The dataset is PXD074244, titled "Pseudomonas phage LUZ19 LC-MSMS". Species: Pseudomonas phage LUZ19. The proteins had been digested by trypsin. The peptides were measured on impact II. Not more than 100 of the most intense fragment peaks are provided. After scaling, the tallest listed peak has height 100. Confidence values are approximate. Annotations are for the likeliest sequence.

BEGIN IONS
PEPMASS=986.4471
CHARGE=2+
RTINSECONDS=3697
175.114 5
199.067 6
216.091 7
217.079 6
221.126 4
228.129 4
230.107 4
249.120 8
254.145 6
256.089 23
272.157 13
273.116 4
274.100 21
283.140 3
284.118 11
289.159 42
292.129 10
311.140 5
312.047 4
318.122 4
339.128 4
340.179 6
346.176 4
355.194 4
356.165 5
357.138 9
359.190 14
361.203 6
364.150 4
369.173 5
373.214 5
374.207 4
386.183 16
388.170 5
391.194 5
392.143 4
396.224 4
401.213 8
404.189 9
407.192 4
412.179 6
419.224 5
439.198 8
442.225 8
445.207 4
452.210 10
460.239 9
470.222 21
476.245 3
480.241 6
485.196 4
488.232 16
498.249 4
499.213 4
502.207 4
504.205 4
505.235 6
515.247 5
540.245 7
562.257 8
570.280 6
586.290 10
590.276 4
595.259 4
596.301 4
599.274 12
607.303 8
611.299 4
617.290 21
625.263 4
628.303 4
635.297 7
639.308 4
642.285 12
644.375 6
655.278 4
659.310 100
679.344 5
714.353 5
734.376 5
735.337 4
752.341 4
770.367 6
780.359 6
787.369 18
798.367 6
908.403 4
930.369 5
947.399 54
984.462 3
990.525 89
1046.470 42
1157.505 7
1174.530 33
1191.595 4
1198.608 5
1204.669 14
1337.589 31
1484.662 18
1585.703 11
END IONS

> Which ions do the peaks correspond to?
659.31 = y6, 947.40 = y8, 289.16 = y2, 1046.47 = y9, 1174.53 = y10, 1337.59 = y11, 256.09 = b3-H2O, 470.22 = b5-H2O, 617.29 = b6-H2O, 274.10 = b3, 1484.66 = y12, 787.37 = y7, 488.23 = b5, 386.18 = y3-H2O, 642.29 = y6-NH3, 1585.70 = y13, 292.13 = YQ internal, 460.24 = a5, 404.19 = y3, 562.26 = y5, 607.30 = a6, 439.20 = FYQ internal, 1157.51 = y10-NH3, 540.25 = TFYQ internal, 635.30 = b6, 780.36 = b7-H2O, 798.37 = b7, 505.24 = y4, 217.08 = b2, 770.37 = a7, 311.14 = FY internal, 369.17 = b4-H2O, 391.19 = YQV internal, 930.37 = y8-NH3, 485.20 = PGTDN internal, 908.40 = b8-H2O, 283.14 = QPG internal

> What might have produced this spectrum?
N[Deamidated]TGLTFYQVC[Carbamidomethyl]QPGTDNR
Certainty: 99%

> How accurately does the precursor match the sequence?
The m/z calculates to 986.4469, so the error is +0.2 ppm.

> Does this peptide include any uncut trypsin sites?
None were missed.

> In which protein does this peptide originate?
Phage particle protein (gp47, A9J7E3), residues 13 to 29.